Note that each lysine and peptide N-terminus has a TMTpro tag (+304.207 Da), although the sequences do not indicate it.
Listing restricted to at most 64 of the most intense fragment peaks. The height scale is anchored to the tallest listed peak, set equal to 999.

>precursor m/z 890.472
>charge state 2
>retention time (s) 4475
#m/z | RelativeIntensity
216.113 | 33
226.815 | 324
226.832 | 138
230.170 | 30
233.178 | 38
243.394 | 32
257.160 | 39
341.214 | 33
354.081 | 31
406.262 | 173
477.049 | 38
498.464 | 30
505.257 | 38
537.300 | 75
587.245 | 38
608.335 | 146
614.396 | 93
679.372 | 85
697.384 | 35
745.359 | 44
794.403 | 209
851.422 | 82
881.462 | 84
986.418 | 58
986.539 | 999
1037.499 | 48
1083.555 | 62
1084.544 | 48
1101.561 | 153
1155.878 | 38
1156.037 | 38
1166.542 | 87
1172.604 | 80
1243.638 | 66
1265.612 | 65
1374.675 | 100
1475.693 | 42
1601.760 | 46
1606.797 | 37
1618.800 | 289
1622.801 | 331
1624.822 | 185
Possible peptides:
1. TMAAN(deam)GWEVIQVR (confidence 0.99)
PTMs: deamidation on N5 | Molecular formula: C72[13C]7H127N19[15N]2O23S | Intensity explained: 58% | Bond coverage: 9 of 12 | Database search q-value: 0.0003 | Neutral mass: 1778.929 Da | Residues whose order the peaks leave open: I10-R13
Marked peaks: 614.40 = y5, 986.54 = y8, 1101.56 = y9, 1172.60 = y10, 1243.64 = y11, 1374.68 = y12, 406.26 = b1, 537.30 = b2, 608.34 = b3, 679.37 = b4, 794.40 = b5, 851.42 = b6, 1037.50 = b7, 1166.54 = b8, 1265.61 = b9, 257.16 = y2-17, 1083.56 = y9-18, 1084.54 = y9-17, 881.46 = prec-18^2+

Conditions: Enzyme: trypsin. The measurements were made on Orbitrap Fusion Lumos.